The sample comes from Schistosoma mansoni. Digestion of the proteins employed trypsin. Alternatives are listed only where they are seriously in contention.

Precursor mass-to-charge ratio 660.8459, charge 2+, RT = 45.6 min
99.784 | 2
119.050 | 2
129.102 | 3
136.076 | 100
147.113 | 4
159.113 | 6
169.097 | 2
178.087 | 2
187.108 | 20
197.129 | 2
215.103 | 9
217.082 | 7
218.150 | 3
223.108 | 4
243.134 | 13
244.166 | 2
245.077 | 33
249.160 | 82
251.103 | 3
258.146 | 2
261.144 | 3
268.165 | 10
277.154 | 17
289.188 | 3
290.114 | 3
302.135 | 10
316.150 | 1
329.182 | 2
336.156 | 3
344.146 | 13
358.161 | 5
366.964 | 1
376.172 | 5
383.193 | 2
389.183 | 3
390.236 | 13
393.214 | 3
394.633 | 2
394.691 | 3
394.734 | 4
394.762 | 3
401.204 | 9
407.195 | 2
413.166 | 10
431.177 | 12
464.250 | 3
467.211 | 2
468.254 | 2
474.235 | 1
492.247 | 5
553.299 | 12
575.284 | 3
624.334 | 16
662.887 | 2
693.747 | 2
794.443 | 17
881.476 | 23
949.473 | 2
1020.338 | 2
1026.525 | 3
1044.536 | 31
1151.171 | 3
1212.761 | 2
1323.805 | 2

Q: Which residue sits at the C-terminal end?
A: K, that is, lysine.

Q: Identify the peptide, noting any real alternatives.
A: YIYSGIAYTAAK (confidence 99%)

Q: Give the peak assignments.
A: 129.102 = y1-H2O, 136.076 = Imm-Y, 147.113 = y1, 218.150 = y2, 223.108 = internal YS-CO, 249.160 = a2, 251.103 = internal YS, 258.146 = internal SGI, 277.154 = b2, 289.188 = y3, 329.182 = internal SGIA, 336.156 = internal AYT, 390.236 = y4, 407.195 = internal AYTA, 553.299 = y5, 624.334 = y6, 794.443 = y8, 881.476 = y9, 1026.525 = y10-H2O, 1044.536 = y10

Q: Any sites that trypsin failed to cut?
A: No.

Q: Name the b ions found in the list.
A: b2.